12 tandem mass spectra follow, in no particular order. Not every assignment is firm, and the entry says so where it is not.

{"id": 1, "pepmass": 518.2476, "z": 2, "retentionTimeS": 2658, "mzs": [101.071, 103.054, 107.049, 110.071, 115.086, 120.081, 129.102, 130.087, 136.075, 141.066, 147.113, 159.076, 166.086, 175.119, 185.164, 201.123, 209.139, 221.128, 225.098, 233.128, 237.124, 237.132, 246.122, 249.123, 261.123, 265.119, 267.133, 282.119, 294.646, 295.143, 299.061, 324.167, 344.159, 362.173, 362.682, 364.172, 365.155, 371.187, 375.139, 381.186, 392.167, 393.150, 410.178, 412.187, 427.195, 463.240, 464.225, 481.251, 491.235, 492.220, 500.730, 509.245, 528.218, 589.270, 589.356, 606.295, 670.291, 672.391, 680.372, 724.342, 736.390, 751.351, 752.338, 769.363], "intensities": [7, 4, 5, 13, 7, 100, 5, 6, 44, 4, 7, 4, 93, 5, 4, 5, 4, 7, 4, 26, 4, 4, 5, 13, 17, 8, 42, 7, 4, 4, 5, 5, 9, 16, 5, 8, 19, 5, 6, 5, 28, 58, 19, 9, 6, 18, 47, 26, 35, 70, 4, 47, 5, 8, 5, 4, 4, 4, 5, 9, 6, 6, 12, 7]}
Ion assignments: none made
Peptide: unidentified

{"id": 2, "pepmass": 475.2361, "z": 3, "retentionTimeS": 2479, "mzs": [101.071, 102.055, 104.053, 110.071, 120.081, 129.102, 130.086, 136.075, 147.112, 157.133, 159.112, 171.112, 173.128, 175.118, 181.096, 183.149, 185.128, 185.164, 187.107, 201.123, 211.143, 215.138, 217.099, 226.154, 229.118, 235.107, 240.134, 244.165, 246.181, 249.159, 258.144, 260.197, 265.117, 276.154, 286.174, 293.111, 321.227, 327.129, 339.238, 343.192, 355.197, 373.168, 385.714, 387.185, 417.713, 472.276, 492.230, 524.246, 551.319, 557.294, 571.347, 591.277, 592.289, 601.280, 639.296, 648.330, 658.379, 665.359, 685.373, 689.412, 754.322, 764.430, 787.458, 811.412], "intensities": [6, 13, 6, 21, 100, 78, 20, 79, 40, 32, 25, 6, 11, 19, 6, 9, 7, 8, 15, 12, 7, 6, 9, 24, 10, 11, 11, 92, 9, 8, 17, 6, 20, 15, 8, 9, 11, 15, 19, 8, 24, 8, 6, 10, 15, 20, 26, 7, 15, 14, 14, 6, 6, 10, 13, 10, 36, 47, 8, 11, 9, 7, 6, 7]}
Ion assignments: {"147.112": "y_1+ +K", "276.154": "y_2+ +E", "492.230": "y_4+ +SE", "639.296": "y_5+ +F", "754.322": "y_6+ +D", "185.128": "b_2+ +AI", "557.294": "b_5+ +KED", "129.102": "y_1-H2O+", "130.086": "y_1-NH3+", "258.144": "y_2-H2O+", "387.185": "y_3-H2O+", "157.133": "a_2+", "373.168": "internal-KED", "102.055": "imm(E)", "120.081": "imm(F)"}
Peptide: AIKEDLDFSEEK
Reliability: confident
Elemental formula: C62H98N14O24
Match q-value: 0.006
Order not shown by the fragments: A1-I2, K3-D5, S9-E10

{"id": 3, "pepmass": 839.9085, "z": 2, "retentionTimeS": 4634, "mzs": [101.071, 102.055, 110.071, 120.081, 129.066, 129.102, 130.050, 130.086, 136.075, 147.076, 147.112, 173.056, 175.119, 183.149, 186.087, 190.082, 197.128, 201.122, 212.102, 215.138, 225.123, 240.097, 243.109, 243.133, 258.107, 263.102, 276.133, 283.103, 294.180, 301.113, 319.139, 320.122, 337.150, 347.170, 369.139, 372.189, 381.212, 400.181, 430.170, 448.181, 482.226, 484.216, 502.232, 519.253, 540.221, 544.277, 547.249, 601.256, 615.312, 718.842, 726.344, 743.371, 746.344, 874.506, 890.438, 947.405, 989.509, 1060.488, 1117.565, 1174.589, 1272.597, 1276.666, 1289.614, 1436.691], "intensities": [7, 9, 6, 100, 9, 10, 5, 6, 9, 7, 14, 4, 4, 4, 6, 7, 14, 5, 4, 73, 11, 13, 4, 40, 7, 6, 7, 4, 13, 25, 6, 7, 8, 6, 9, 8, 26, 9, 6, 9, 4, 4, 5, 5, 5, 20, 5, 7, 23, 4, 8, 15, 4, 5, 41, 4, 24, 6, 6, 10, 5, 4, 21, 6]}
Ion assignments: {"175.119": "y_1+ +R", "1289.614": "y_11+", "1436.691": "y_12+ +F", "718.842": "y_12++", "243.133": "b_2+ +EI", "1272.597": "b_11+", "225.123": "b_2-H2O+", "372.189": "b_3-H2O+", "726.344": "b_6-H2O+", "102.055": "a_1+", "215.138": "a_2+", "502.232": "internal-FEQP", "101.071": "imm(Q)", "120.081": "imm(F)"}
Peptide: EIFEQPESVVNTMR
Reliability: possible

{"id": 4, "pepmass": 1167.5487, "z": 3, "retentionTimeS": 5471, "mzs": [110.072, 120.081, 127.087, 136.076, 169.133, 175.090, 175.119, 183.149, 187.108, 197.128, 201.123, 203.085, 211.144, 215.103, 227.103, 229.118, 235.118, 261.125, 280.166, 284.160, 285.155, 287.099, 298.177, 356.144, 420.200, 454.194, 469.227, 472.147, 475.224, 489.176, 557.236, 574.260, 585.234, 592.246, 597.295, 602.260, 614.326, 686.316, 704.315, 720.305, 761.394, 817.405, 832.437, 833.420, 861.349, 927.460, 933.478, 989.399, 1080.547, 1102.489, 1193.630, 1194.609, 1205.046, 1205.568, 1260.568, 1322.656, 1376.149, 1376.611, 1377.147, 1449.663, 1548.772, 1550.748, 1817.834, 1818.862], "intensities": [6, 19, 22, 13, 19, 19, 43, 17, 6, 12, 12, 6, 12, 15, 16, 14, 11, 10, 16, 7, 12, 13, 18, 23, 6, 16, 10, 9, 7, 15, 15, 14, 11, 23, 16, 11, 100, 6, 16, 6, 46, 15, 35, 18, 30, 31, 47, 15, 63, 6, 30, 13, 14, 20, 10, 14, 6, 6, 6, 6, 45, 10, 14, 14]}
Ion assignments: none made
Peptide: no reliable match

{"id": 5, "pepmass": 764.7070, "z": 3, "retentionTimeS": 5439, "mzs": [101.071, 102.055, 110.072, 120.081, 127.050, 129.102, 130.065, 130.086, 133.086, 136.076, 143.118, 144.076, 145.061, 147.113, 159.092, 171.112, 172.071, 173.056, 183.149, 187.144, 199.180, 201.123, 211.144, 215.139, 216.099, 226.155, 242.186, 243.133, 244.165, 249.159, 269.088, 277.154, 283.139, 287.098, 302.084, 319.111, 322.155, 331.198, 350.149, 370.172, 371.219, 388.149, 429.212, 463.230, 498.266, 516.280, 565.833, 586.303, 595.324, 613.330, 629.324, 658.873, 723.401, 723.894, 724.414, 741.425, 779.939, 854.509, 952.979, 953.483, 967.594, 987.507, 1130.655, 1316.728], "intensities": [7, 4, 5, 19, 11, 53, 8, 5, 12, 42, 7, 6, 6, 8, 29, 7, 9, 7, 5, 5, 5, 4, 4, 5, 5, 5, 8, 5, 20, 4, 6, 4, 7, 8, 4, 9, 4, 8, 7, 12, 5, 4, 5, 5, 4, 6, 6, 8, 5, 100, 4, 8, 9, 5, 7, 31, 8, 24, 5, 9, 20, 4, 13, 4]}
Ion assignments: none made
Peptide: unknown

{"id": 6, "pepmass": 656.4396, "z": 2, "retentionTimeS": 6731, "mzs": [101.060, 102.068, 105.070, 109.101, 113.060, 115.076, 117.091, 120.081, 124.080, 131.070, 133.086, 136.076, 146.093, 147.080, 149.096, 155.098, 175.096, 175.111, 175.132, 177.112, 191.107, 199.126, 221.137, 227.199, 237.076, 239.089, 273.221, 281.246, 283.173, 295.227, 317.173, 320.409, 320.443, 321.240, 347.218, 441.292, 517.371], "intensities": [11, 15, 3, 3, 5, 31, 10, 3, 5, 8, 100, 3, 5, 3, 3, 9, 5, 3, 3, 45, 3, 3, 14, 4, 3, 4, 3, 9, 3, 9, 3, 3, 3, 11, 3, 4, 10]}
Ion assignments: none made
Peptide: no confident match

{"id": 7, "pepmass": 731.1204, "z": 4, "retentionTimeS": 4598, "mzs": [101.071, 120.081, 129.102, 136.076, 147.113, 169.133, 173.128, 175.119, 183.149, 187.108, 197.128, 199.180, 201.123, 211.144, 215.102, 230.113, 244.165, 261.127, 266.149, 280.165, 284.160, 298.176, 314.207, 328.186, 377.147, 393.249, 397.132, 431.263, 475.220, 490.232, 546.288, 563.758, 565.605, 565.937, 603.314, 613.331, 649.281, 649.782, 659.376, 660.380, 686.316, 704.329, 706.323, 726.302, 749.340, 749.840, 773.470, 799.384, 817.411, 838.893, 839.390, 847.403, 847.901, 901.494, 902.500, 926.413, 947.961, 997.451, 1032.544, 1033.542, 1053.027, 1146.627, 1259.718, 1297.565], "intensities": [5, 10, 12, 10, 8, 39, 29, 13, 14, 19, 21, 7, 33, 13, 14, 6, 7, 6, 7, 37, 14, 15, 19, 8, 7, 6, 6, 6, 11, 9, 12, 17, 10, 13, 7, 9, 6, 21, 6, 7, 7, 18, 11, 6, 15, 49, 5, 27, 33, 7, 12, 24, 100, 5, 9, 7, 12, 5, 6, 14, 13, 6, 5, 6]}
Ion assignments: none made
Peptide: none found

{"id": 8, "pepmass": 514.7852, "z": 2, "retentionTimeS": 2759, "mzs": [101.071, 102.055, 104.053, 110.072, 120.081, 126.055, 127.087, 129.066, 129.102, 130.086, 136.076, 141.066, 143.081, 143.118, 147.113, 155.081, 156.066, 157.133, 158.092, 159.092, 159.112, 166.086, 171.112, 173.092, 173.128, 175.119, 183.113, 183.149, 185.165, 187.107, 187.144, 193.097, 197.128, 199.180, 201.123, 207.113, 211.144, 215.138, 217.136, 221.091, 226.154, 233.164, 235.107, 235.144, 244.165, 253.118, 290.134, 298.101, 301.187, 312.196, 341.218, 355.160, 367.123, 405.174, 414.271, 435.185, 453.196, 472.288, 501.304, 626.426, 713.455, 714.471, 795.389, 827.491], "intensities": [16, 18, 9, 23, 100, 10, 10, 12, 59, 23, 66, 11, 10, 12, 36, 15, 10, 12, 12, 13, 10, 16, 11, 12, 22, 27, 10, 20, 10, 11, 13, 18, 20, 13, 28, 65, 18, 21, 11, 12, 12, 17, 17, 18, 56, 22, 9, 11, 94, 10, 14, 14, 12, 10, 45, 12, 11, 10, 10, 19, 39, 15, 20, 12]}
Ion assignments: {"147.113": "y_1+ +K", "244.165": "y_2+ +P", "827.491": "y_7+", "129.102": "y_1-H2O+", "130.086": "y_1-NH3+", "226.154": "y_2-H2O+", "102.055": "imm(E)"}
Peptide: NSLEVELPK
Reliability: possible

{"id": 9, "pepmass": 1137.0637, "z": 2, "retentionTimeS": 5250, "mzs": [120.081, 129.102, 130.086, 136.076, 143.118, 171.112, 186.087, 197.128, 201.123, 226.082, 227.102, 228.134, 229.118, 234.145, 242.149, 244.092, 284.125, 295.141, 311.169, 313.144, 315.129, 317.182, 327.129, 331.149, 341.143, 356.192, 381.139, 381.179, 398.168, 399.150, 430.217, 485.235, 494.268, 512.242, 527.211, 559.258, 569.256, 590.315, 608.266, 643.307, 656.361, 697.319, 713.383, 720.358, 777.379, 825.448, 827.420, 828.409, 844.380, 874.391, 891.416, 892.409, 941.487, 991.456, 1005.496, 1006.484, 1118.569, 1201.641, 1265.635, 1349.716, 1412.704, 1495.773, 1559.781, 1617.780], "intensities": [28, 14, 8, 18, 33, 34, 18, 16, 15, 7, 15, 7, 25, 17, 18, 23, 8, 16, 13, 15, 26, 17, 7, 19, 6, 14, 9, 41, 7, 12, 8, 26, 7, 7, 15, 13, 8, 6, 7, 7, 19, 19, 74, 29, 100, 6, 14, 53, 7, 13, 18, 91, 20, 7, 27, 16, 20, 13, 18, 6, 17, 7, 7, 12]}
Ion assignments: none made
Peptide: not identified

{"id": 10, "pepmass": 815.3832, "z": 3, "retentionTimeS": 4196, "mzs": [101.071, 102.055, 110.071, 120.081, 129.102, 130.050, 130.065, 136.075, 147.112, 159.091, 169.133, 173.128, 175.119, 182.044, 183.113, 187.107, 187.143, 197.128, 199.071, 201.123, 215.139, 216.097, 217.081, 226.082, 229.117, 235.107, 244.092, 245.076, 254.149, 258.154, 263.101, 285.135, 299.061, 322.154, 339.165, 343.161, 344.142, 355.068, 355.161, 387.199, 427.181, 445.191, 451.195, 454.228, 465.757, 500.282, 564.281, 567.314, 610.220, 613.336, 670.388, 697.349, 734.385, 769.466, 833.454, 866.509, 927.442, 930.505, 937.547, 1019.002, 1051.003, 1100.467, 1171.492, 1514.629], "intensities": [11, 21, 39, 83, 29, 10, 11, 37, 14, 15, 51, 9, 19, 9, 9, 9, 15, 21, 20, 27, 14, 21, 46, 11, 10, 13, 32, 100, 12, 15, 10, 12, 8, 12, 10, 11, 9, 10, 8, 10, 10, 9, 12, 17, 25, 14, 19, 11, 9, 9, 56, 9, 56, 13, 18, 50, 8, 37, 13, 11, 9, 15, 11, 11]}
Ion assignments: none made
Peptide: unknown

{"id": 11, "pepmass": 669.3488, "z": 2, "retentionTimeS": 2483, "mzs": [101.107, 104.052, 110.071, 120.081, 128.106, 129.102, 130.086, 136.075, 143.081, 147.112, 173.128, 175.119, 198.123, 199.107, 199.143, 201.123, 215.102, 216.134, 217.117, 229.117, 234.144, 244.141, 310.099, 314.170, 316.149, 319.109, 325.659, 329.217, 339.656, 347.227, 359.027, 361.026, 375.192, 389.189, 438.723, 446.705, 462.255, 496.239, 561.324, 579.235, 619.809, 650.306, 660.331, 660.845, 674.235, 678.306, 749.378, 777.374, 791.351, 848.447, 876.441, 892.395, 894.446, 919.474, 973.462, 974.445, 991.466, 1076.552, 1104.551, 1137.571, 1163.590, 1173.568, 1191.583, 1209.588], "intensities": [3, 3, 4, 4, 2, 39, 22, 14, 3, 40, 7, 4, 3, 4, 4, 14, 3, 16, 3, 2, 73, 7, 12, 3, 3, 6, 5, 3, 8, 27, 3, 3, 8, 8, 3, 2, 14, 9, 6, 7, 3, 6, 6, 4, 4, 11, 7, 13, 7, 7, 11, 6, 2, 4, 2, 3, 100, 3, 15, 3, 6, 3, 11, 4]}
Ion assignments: none made
Peptide: no confident match

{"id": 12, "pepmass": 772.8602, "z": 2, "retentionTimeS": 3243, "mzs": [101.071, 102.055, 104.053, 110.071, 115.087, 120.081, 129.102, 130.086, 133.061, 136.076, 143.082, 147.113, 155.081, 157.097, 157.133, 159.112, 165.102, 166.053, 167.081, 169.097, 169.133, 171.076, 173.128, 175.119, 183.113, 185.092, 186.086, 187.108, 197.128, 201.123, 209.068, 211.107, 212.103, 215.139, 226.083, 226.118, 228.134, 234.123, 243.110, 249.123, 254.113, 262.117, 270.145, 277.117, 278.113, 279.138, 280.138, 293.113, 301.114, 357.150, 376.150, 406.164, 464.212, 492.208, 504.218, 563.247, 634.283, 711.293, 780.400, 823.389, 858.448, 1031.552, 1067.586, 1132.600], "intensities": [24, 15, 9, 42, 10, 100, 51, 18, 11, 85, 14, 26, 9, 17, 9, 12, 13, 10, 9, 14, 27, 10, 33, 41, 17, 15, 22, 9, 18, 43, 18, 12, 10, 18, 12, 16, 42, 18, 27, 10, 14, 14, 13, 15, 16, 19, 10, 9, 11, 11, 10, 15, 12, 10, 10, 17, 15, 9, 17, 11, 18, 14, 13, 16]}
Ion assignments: none made
Peptide: none found

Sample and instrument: This one is from Drosophila melanogaster. Protein cleavage by trypsin. Instrument: Q Exactive; fragmentation: HCD.